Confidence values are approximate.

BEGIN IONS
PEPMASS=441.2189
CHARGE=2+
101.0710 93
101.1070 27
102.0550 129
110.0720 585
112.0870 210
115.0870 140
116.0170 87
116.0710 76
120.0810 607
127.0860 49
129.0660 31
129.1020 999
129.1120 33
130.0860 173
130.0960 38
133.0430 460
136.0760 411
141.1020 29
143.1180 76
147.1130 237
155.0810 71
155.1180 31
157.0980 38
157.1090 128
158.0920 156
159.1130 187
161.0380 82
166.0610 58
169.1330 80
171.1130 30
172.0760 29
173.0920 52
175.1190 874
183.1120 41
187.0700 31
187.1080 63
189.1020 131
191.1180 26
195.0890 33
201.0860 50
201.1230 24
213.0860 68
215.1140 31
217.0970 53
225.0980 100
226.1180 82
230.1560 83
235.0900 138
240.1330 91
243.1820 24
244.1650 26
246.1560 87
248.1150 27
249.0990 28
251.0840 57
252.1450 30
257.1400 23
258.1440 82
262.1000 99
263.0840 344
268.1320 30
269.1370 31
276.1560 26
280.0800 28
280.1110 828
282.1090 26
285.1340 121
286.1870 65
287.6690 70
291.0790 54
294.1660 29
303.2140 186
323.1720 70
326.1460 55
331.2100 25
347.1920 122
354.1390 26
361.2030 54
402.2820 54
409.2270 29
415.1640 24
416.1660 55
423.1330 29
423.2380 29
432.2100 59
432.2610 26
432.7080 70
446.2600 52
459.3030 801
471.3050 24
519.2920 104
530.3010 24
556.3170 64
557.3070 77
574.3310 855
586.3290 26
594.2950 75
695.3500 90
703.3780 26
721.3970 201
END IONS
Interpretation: C[Carbamidomethyl]FDGVKR
Match confidence: high, 99%
Modified residues: carbamidomethylation on C1
Molecular formula: C37H60N12O11S
Theoretical neutral mass: 880.4225 Da
Mass error: +0.8 ppm
Intensity explained: 55%
Backbone bonds with an ion: 6 of 6
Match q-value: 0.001
Source protein: Eukaryotic translation initiation factor 1A (NCU07437, Q7SF16)
Position in protein: 51-57
Observed mass: 880.423 Da
Peak annotations: imm K 101.1070, imm R-NH3 112.0870, imm F 120.0810, GV-CO internal 129.1020, imm R 129.1120, a1+ 133.0430, GV internal 157.0980, y1-H2O+ 157.1090, y1-NH3+ 158.0920, y1+ 175.1190, y4++ 230.1560, a2+ 280.1110, y2-NH3+ 286.1870, y5++ 287.6690, y2+ 303.2140, y6++ 361.2030, y3+ 402.2820, b3+ 423.1330, precursor-H2O++ 432.2100, precursor-NH3++ 432.7080, y4+ 459.3030, y5-H2O+ 556.3170, y5-NH3+ 557.3070, y5+ 574.3310, y6+ 721.3970

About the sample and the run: Material from Neurospora crassa was analysed. Sample conditions: strain: FGSC 2489; genotype: wild type; medium: Vogel's salts, pre-grown on 2% sucrose; treatment: glucomannodextrins; dose: 2 mM; time: 2 minute. Proteolytic enzyme: trypsin. Mass spectrometer used: Q Exactive.